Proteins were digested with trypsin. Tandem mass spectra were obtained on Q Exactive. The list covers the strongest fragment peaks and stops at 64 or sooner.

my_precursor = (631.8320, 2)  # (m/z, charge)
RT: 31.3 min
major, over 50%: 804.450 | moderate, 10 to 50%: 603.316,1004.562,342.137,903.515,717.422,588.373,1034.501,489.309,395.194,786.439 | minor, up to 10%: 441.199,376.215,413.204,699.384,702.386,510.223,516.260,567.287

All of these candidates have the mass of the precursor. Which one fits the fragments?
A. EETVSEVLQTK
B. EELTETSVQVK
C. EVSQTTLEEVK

Candidate A. Matched b and y fragment ions: 7 for A, 1 for B and 0 for C.

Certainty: secure
Assignments: 376.215 is y3+, 489.309 is y4+, 588.373 is y5+, 717.422 is y6+, 804.450 is y7+, 903.515 is y8+, 1004.562 is y9+, 786.439 is y7-H2O+, 441.199 is b4-H2O+